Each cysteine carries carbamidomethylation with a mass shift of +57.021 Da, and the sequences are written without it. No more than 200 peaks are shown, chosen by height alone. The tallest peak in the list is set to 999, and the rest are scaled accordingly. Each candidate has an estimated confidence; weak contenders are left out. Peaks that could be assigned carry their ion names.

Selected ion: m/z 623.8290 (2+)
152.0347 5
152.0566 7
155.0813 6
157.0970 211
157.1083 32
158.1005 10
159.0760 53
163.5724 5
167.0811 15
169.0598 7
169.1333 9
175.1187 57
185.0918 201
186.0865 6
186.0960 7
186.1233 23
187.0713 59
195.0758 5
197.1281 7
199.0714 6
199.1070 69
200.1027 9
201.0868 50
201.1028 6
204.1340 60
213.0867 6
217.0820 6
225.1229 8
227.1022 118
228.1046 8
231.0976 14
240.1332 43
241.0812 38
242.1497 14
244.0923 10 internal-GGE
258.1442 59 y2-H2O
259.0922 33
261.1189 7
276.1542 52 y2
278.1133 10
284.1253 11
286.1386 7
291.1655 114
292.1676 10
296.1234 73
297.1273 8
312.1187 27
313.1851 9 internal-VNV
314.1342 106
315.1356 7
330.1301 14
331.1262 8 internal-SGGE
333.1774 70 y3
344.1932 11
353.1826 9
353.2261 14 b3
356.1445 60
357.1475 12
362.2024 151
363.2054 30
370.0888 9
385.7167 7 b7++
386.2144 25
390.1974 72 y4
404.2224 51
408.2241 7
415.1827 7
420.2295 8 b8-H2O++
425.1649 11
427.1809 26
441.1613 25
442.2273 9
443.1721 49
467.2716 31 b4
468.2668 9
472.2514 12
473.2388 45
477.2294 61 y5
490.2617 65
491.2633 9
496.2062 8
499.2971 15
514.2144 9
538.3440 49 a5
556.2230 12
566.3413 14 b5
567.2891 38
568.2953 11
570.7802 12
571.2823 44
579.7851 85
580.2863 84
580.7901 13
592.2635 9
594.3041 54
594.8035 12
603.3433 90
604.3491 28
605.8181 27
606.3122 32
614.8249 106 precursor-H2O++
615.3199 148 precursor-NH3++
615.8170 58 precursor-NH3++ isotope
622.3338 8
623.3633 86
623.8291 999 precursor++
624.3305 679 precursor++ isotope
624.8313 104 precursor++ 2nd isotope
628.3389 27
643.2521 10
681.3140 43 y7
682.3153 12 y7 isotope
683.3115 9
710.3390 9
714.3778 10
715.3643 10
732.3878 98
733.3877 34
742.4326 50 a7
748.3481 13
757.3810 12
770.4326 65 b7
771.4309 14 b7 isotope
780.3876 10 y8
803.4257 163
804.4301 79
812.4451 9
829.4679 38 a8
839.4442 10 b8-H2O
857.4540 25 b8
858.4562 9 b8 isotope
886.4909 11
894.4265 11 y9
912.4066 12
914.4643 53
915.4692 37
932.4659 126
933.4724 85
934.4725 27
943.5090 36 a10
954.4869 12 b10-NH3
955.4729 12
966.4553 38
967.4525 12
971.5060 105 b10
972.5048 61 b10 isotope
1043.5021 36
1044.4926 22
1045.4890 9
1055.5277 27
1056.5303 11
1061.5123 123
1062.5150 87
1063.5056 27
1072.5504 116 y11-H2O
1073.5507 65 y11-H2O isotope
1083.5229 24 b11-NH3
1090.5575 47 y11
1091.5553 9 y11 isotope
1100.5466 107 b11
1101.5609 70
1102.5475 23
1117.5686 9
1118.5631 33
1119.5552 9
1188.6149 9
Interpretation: RPVNVGFSGGEK [high, 99%]
Elemental formula: C54H87N17O17
Calculated monoisotopic mass: 1245.6466 Da
Intensity explained: 44%
Stretches of unproven order: P2-V3, G6-F7
Probable co-eluting peptide: SPEEAELQASGK, charge 2, m/z 623.30; its peaks: b2 185.09, y2 204.13, y3 291.17, b3 314.13, y4 362.20, y5 490.26, b5 514.21, y6 603.34, b6 643.25, y7 732.39, y8 803.43, y9 932.47, y10 1061.51

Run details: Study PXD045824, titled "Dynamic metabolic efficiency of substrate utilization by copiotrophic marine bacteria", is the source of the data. The study's record names Alteromonas macleodii and Ruegeria pomeroyi DSS-3. Experimental condition: strain: DSS-3; material: cells; medium: acetate. Proteins were subjected to digestion with trypsin. Which instrument? Orbitrap Fusion.